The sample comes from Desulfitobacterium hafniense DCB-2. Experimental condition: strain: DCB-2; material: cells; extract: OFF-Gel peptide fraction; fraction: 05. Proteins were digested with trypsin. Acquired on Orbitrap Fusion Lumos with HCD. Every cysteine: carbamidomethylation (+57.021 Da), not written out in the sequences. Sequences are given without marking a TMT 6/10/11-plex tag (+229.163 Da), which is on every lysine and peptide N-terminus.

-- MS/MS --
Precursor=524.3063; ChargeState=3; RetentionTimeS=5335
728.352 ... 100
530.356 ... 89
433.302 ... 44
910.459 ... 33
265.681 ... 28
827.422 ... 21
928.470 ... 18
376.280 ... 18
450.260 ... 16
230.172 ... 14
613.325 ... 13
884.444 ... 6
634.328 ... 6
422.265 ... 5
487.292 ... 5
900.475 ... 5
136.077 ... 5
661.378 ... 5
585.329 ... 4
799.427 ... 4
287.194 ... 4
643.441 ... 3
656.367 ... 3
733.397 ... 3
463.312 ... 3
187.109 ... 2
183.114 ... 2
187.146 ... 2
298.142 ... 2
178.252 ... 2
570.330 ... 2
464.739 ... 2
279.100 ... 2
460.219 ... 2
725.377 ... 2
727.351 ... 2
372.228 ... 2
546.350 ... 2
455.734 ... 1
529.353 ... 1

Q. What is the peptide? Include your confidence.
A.
- GYYDVTLPGK - confident

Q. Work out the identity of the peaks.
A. y1 (376.280); y2 (433.302); y3 (530.356); y3^2 (265.681); y4 (643.441); b1 (287.194); b2 (450.260); b3 (613.325); b4 (728.352); b5 (827.422); b6 (928.470); b6-H2O (910.459); a2 (422.265); a3 (585.329); a5 (799.427); a6 (900.475); internal-YD (279.100); imm. Y (136.077); whole tag (230.172)

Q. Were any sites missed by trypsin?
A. No missed sites.

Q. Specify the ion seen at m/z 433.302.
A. m/z 433.302, ion y2, the last 2 residues (GK), charge 1+.

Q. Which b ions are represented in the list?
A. b1, b2, b3, b4, b5 and b6.